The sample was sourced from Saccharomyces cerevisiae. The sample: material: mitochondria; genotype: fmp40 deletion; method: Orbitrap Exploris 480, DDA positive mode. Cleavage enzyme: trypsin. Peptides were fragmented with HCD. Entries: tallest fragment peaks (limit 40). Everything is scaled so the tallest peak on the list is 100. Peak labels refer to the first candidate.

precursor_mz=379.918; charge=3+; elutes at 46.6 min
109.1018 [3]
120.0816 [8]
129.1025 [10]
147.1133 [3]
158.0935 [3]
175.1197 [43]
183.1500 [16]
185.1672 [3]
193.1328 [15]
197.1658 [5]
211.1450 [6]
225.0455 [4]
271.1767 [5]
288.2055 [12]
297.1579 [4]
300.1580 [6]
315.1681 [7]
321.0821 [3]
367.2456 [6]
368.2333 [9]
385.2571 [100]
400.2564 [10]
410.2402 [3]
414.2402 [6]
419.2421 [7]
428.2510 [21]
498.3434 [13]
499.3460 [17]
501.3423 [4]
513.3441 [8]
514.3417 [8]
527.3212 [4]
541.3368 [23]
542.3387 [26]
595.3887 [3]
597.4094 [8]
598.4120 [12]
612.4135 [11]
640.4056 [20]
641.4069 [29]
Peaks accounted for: y1 +R = 175.1197, y2 +I = 288.2055, y3 +P = 385.2571, y3++ = 193.1328, y4 +I = 498.3434, y5 +V = 597.4094, b3 +KGE = 315.1681, b4 +I = 428.2510, b5 +L = 541.3368, b6 +V = 640.4056, y1-NH3 = 158.0935, y2-NH3 = 271.1767, y3-H2O = 367.2456, y3-NH3 = 368.2333, b3-H2O = 297.1579, b4-H2O = 410.2402, a4 = 400.2564, a5 = 513.3441, a6 = 612.4135, int(IP-CO) = 183.1500, int(IP) = 211.1450, int(GEI) = 300.1580
ID: KGEILVIPIR (99%)
Modified residues: none; Calculated monoisotopic mass: 1136.7281 Da; Matched intensity: 69%; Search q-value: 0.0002; Neutral mass: 1136.732 Da; Residues whose order the peaks leave open: K1-E3